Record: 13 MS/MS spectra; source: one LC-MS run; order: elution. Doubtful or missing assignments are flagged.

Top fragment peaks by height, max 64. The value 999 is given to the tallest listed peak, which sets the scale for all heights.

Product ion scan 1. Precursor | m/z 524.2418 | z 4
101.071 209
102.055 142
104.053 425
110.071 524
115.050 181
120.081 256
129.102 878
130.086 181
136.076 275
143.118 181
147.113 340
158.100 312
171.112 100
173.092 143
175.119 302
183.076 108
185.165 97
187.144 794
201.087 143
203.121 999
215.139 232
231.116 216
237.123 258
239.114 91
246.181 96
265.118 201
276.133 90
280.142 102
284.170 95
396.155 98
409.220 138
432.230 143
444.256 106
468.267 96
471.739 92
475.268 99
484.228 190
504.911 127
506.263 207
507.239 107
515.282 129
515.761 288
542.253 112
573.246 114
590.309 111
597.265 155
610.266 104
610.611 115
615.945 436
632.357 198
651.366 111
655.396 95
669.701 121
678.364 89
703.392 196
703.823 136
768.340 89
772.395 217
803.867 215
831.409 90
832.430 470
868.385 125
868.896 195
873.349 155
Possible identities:
  MVQEAEK(gg)YKSEDEEHK (medium)
  MVQEAEKYK(gg)SEDEEHK (very low)
Interpreted peaks (first sequence):
101.071 → immonium Q
102.055 → immonium E
104.053 → immonium M
110.071 → immonium H
129.102 → y1-18
130.086 → y1-17
136.076 → immonium Y
147.113 → y1
203.121 → a2
231.116 → b2
284.170 → y2
542.253 → y4
703.823 → y10^2
768.340 → y11^2
803.867 → y12^2
868.385 → y13^2
873.349 → y7

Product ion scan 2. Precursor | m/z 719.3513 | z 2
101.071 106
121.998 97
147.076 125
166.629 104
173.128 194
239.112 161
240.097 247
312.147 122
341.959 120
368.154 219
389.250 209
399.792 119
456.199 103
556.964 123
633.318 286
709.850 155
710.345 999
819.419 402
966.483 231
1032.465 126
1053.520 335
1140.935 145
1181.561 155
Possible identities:
  QQQSFSVDEK(gg)K (medium)
  QQQSFSVDEKK(gg) (very low)
Interpreted peaks (first sequence):
101.071 → a1
239.112 → b2-18
240.097 → b2-17
368.154 → b3-17
389.250 → y2
633.318 → y4
710.345 → parent-18^2
819.419 → y6
966.483 → y7
1053.520 → y8

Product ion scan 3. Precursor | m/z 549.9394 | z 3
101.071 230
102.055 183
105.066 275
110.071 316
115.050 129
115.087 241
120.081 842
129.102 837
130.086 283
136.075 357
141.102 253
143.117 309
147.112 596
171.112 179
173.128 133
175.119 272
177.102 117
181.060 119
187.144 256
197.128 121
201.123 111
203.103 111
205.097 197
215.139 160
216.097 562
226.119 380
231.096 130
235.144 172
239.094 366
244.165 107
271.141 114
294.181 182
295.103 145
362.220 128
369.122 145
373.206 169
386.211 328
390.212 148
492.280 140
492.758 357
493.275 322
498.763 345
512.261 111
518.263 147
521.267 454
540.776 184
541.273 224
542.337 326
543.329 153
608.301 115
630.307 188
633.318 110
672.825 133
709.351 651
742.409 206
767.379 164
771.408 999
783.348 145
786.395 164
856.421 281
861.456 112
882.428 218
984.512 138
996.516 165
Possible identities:
  FGVSSSSPQPQK(gg)ER (fairly high)
Residues whose order the peaks leave open: F1-G2, V3-S7, P8-Q9, P10-K12
Interpreted peaks:
101.071 → immonium Q
102.055 → immonium E
120.081 → immonium F
175.119 → y1
177.102 → a2
205.097 → b2
386.211 → y5^2
498.763 → y7^2
672.825 → b12^2
771.408 → y5
996.516 → y7

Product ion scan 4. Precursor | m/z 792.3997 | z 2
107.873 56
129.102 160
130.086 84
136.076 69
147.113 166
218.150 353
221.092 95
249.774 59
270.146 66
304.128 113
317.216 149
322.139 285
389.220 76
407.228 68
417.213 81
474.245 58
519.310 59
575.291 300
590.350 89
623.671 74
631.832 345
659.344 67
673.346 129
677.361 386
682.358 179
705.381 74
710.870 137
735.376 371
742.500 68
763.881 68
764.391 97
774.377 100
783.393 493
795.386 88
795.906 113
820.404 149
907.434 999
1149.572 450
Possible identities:
  YGTLK(gg)SDDATTVAK (high)
Residues whose order the peaks leave open: none
Interpreted peaks:
129.102 → y1-18
130.086 → y1-17
136.076 → immonium Y
147.113 → y1
218.150 → y2
221.092 → b2
304.128 → b3-18
317.216 → y3
322.139 → b3
417.213 → b4-18
519.310 → y5
575.291 → y10^2
590.350 → y6
631.832 → y11^2
659.344 → b5-18
673.346 → y12-18^2
677.361 → b5
682.358 → y12^2
705.381 → y7
710.870 → y13^2
764.391 → b6
783.393 → parent-18^2
820.404 → y8
907.434 → y9
1149.572 → y10

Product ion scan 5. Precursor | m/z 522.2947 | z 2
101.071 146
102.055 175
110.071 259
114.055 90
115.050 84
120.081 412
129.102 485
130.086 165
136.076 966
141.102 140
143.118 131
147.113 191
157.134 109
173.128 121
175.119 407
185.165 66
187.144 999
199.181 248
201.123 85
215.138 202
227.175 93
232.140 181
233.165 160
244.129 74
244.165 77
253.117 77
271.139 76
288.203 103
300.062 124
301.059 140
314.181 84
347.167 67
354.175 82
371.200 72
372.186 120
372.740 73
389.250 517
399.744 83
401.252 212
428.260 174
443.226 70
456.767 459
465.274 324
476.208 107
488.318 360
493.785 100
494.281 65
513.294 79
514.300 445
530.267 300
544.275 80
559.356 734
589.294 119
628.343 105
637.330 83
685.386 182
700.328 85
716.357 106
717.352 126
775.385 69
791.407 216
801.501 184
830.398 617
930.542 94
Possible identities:
  (ac)-AEK(gg)AVTIR (high)
Residues whose order the peaks leave open: none
Interpreted peaks:
102.055 → immonium E
114.055 → b1
175.119 → y1
288.203 → y2
389.250 → y3
401.252 → y6^2
443.226 → int. EK(gg)A
456.767 → y7-18^2
488.318 → y4
513.294 → parent-18^2
514.300 → int. K(gg)AVT
559.356 → y5
637.330 → b5-18
801.501 → y6
930.542 → y7

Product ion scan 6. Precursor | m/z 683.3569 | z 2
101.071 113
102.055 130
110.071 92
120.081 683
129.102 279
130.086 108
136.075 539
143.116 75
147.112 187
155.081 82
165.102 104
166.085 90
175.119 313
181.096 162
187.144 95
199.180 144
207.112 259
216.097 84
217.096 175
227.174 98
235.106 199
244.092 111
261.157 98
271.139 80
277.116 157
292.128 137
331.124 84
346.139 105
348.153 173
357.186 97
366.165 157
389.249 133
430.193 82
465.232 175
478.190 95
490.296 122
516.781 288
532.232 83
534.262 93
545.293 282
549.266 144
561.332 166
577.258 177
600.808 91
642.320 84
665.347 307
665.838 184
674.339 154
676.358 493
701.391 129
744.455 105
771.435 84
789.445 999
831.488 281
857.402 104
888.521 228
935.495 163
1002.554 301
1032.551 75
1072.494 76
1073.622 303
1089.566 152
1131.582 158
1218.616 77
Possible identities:
  FSENVLDATK(gg)K (high)
Residues whose order the peaks leave open: none
Interpreted peaks:
102.055 → immonium E
120.081 → immonium F
129.102 → y1-18
130.086 → y1-17
147.112 → y1
207.112 → a2
216.097 → int. EN-28
217.096 → b2-18
235.106 → b2
244.092 → int. EN
331.124 → int. SEN
346.139 → b3-18
389.249 → y2
430.193 → int. SENV
478.190 → b4
490.296 → y3
549.266 → a5
561.332 → y4
577.258 → b5
600.808 → y10-18^2
674.339 → parent-18^2
676.358 → y5
771.435 → y6-18
789.445 → y6
1002.554 → y8
1131.582 → y9
1218.616 → y10

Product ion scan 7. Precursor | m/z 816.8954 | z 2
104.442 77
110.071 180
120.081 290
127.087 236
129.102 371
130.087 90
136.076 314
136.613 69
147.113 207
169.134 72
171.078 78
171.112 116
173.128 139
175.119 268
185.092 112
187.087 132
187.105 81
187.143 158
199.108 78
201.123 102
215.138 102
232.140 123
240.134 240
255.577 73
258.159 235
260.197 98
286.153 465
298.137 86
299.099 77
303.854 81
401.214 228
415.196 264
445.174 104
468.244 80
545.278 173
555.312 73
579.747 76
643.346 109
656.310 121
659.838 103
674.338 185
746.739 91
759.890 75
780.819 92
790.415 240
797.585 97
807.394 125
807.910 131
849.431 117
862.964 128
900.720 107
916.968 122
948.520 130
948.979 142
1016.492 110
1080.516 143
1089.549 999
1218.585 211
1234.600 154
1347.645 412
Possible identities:
  VWEEPMAFK(gg)PER (high)
Residues whose order the peaks leave open: V1-W2, P5-A7, P10-E11
Interpreted peaks:
120.081 → immonium F
175.119 → y1
258.159 → a2
286.153 → b2
401.214 → y3
415.196 → b3
445.174 → int. WEE
545.278 → y8^2
643.346 → y4
656.310 → b10-18^2
790.415 → y5
1089.549 → y8
1218.585 → y9
1347.645 → y10

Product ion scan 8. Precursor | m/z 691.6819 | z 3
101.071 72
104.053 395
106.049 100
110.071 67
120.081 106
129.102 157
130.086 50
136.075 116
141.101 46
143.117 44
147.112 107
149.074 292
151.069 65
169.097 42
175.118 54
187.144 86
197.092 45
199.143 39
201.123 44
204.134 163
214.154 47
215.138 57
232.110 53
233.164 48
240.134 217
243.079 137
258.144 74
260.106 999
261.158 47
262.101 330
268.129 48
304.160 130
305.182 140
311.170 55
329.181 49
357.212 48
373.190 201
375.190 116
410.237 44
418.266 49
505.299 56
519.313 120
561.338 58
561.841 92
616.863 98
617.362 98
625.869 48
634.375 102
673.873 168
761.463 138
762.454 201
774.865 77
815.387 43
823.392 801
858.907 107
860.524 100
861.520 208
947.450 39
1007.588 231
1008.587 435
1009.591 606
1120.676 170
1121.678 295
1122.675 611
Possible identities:
  GTVVAPPDK(gg)FGETLQDER (fairly high)
Residues whose order the peaks leave open: G1-V3, P7-D16
Interpreted peaks:
101.071 → immonium Q
120.081 → immonium F
175.118 → y1
240.134 → b3-18
258.144 → b3
304.160 → y2
357.212 → b4
410.237 → b5-18
774.865 → y12^2
823.392 → y13^2
858.907 → y14^2

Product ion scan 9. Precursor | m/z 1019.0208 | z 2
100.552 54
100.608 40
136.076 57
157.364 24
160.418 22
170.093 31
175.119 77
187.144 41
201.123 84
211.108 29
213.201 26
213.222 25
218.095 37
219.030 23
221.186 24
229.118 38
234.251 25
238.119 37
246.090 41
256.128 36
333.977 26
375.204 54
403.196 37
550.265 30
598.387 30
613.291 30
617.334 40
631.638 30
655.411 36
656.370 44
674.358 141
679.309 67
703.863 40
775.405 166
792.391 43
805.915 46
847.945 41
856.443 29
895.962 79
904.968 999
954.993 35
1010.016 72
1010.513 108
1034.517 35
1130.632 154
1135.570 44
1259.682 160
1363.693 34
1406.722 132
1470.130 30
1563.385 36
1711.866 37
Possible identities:
  EVPTGFFEIK(gg)TGSQNIR (high)
Residues whose order the peaks leave open: E1-V2, G5-F6, I9-K10, S13-I16
Interpreted peaks:
175.119 → y1
201.123 → a2
211.108 → b2-18
229.118 → b2
238.119 → int. PTG-18
256.128 → int. PTG
403.196 → int. PTGF
550.265 → int. PTGFF
613.291 → b6-18
617.334 → y5
674.358 → y6
679.309 → int. PTGFFE
703.863 → y11^2
775.405 → y7
805.915 → y13^2
856.443 → y14^2
895.962 → y15-18^2
904.968 → y15^2
1010.016 → parent-18^2
1010.513 → parent-17^2
1130.632 → y9
1259.682 → y10
1363.693 → b11
1406.722 → y11
1711.866 → y14

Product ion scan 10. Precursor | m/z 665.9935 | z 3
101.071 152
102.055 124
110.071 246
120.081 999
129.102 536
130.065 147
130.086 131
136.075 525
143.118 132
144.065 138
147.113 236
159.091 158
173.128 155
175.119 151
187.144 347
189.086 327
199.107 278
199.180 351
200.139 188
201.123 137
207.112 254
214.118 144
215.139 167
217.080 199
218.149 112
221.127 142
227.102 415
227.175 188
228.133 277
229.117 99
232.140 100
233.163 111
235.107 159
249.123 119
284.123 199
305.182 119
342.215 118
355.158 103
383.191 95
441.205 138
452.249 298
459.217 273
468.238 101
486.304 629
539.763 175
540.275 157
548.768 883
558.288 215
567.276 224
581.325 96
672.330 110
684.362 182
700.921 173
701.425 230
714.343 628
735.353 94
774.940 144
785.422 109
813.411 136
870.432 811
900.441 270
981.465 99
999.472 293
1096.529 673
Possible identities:
  DTK(gg)VNLDPEGVFDFSAK (high)
Residues whose order the peaks leave open: D1-T2
Interpreted peaks:
102.055 → immonium E
120.081 → immonium F
129.102 → y1-18
130.086 → y1-17
147.113 → y1
189.086 → a2
199.107 → int. PE-28
200.139 → y2-18
201.123 → y2-17
207.112 → int. FS-28
214.118 → int. VN
217.080 → b2
218.149 → y2
227.102 → int. PE
228.133 → int. NL
229.117 → int. LD
235.107 → int. FS
284.123 → int. PEG
305.182 → y3
342.215 → int. K(gg)V
383.191 → int. PEGV
441.205 → b3-18
452.249 → y4
459.217 → b3
539.763 → y10-18^2
540.275 → b4-18
548.768 → y10^2
558.288 → b4
567.276 → y5
672.330 → b5
714.343 → y6
785.422 → b6
813.411 → y7
870.432 → y8
900.441 → b7
981.465 → y9-18
999.472 → y9
1096.529 → y10

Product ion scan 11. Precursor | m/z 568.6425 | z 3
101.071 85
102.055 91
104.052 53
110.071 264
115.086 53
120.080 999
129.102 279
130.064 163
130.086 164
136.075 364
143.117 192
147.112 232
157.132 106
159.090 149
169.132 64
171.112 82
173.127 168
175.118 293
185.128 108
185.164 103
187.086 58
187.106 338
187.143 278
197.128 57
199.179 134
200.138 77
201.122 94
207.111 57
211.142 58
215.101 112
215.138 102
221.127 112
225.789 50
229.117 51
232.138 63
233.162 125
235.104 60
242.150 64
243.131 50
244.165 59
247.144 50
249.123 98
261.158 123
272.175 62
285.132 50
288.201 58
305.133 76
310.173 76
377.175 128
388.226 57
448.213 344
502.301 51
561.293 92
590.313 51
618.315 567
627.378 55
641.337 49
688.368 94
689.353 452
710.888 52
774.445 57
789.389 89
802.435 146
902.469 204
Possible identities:
  DVGK(gg)AFGILAGLASDR (high)
Residues whose order the peaks leave open: D1-V2, G3-G7, S14-D15
Interpreted peaks:
120.080 → immonium F
143.117 → int. GI-28
157.132 → int. LA-28
171.112 → int. GI
175.118 → y1
185.128 → int. LA
187.106 → a2
215.101 → b2
242.150 → int. LAG
249.123 → b4-17^2
377.175 → y3
448.213 → y4
561.293 → y5
618.315 → y6
689.353 → y7
789.389 → b7
802.435 → y8
902.469 → b8

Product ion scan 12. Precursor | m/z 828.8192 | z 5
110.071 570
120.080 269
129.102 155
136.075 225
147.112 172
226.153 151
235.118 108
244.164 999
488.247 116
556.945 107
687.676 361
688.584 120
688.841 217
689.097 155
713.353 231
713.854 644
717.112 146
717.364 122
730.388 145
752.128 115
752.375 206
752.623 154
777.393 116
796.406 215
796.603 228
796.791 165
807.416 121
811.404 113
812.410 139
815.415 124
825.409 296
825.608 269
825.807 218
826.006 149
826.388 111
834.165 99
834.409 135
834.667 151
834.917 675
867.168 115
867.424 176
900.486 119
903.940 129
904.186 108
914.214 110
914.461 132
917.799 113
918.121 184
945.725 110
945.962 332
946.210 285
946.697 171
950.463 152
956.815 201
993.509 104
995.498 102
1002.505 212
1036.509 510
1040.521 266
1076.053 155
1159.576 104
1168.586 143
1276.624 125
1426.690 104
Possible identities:
  YPNLK(gg)GINFDLPHVIEDAPSHPGIEHVGGDMFVSVPK (fairly high)
Residues whose order the peaks leave open: Y1-L4, G6-I7, N8-D10, P12-H13, V14-D17, P19-H21, P22-E25, G28-V35
Interpreted peaks:
110.071 → immonium H
120.080 → immonium F
129.102 → y1-18
136.075 → immonium Y
147.112 → y1
226.153 → y2-18
235.118 → int. PH
244.164 → y2
488.247 → b4
556.945 → y16^3
687.676 → y20^3
713.353 → b5-17
730.388 → b5
777.393 → y15-18^2
812.410 → b13^2
825.409 → parent-17^5
825.608 → parent-17^5 M+1
825.807 → parent-17^5 M+2
826.006 → parent-17^5 M+3
834.917 → y16^2
900.486 → b7
917.799 → y26^3
956.815 → b25^3
995.498 → y19^2
1002.505 → b26^3
1036.509 → y10
1040.521 → b17^2
1076.053 → b18^2
1159.576 → b20-17^2
1276.624 → b10

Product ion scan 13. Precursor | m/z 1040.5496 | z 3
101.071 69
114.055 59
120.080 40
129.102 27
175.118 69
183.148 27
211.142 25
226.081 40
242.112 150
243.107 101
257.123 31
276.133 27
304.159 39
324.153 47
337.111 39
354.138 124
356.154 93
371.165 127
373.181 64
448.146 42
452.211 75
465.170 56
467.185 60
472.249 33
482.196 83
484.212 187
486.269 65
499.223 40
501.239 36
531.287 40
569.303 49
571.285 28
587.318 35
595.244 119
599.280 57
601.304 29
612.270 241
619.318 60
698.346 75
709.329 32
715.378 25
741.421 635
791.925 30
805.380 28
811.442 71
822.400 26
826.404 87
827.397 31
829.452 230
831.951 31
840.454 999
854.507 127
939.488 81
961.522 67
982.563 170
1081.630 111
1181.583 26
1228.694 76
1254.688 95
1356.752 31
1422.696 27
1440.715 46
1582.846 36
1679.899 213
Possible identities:
  (ac)-AQNQQPIFQTK(gg)PPEQFVQIPINIER (high)
Residues whose order the peaks leave open: F8-T10, P13-E14, P20-I21, N22-I23
Interpreted peaks:
101.071 → immonium Q
114.055 → b1
120.080 → immonium F
175.118 → y1
183.148 → int. PI-28
211.142 → int. PI
242.112 → b2
243.107 → int. QN
257.123 → int. QQ
276.133 → int. FQ
304.159 → y2
324.153 → int. PPE
356.154 → b3
371.165 → int. QNQ
452.211 → int. PPEQ
467.185 → b4-17
472.249 → int. QTK(gg)
484.212 → b4
486.269 → int. QPIF
499.223 → int. QNQQ
531.287 → y4
569.303 → int. QTK(gg)P
587.318 → int. PIFQT
595.244 → b5-17
599.280 → int. PPEQF
612.270 → b5
619.318 → int. FQTK(gg)
698.346 → int. PPEQFV
709.329 → b6
741.421 → y6
791.925 → y13^2
805.380 → b7-17
822.400 → b7
829.452 → int. PIFQTK(gg)
840.454 → y14^2
854.507 → y7
961.522 → y15^2
982.563 → y8
1081.630 → y9
1181.583 → b19-17^2
1228.694 → y10
1254.688 → y20^2
1356.752 → y11
1422.696 → b11-18
1440.715 → b11
1582.846 → y13
1679.899 → y14

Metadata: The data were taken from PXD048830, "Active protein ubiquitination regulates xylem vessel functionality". Species of origin: Arabidopsis thaliana. Conditions of this sample: material: seedling; treatment: dexamethasone (DEX); dose: 10 uM; time: 6 h; medium: Murashige and Skoog medium; extract: ubiquitin remnant (K-ε-GG) peptide immunoprecipitation. Enzyme used for proteolysis: trypsin. Acquired on Q Exactive Plus with HCD.